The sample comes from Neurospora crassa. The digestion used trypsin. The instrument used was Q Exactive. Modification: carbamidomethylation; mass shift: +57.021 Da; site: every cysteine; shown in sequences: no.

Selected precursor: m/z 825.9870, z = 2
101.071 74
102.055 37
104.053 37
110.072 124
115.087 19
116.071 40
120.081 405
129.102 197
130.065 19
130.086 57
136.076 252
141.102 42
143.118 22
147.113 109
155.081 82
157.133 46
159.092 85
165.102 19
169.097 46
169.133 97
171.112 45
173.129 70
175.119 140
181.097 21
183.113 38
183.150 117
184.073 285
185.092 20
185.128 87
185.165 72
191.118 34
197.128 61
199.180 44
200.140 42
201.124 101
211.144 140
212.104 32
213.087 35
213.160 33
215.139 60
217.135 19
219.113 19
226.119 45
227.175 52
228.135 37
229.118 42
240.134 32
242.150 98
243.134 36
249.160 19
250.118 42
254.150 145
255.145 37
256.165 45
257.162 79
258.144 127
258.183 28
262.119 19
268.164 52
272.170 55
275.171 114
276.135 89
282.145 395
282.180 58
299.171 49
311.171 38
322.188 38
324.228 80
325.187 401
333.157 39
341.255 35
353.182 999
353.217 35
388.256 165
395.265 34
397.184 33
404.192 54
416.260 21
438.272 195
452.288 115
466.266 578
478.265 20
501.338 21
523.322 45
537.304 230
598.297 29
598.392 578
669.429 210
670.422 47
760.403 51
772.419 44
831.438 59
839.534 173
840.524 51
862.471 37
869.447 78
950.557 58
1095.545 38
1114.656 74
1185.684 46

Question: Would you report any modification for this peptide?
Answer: Yes. To be listed: cyclisation to pyroglutamate on the N-terminus.

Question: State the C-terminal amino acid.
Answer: The residue is lysine (K).

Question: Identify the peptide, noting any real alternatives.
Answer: [-17.0265]-QGLALAFQGIAPLLQK
Assignment confidence: 99%

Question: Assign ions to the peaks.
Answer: 101.071 = imm Q, 120.081 = imm F, 129.102 = y1-H2O+, 130.086 = y1-NH3+, 141.102 = internal-AP-CO, 143.118 = internal-GL-CO, 147.113 = y1+, 157.133 = internal-LA-CO, 169.097 = internal-AP, 171.112 = internal-GL, 183.150 = internal-PL-CO, 185.128 = internal-LA, 191.118 = internal-AF-CO, 199.180 = internal-LL-CO, 211.144 = internal-PL, 219.113 = internal-AF, 227.175 = internal-LL, 242.150 = internal-LQ, 254.150 = a3+, 256.165 = internal-ALA, 257.162 = y2-H2O+, 258.144 = y2-NH3+, 275.171 = y2+, 276.135 = internal-FQ, 282.145 = b3+, 282.180 = internal-IAP, 299.171 = internal-QGI, 324.228 = internal-PLL, 325.187 = a4+, 333.157 = internal-FQG, 353.182 = b4+, 388.256 = y3+, 395.265 = internal-IAPL, 404.192 = internal-AFQG, 438.272 = a5+, 452.288 = internal-PLLQ, 466.266 = b5+, 501.338 = y4+, 537.304 = b6+, 598.392 = y5+, 669.429 = y6+, 839.534 = y8+, 869.447 = b9+, 950.557 = y9-NH3+, 1114.656 = y10+

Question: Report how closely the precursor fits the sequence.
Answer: The m/z should be 825.9825 in theory, so the error is +5.4 ppm.

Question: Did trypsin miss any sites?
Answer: None present.

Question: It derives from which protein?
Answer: eIF-2-alpha kinase activator GCN1 (NCU05803, Q7S5P0), residues 1230 to 1245.